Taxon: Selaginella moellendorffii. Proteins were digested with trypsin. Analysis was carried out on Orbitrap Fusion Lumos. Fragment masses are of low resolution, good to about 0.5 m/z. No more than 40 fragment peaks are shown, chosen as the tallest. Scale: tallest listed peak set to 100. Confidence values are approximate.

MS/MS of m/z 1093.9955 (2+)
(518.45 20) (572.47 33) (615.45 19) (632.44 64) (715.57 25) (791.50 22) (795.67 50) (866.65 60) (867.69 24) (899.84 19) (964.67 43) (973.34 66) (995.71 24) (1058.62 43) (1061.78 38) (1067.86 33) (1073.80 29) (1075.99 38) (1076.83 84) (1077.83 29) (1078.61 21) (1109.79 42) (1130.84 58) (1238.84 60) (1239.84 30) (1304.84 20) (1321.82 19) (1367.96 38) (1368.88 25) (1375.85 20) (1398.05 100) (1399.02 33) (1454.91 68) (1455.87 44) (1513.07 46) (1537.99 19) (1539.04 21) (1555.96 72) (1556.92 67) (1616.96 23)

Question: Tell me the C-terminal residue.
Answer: Residue: lysine (K).

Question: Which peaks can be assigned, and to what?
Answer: [(1555.96, "y14"), (1454.91, "y13"), (1556.92, "y14 13C"), (973.34, "y17^2"), (632.44, "y6 or b5"), (1238.84, "y11"), (866.65, "y8"), (795.67, "y7"), (1455.87, "y13 13C"), (1109.79, "y10"), (1367.96, "y12"), (1239.84, "y11 13C"), (1368.88, "y12 13C"), (715.57, "b6-H2O"), (995.71, "y9"), (867.69, "y8 13C"), (1304.84, "b11-NH3"), (518.45, "y5"), (1375.85, "b12-NH3"), (615.45, "b5-NH3"), (1537.99, "y14-H2O or b13-H2O"), (899.84, "y16^2"), (1321.82, "b11")]

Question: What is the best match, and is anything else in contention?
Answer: EIFNQTSEENEAYNSLGNK
Confidence: 99%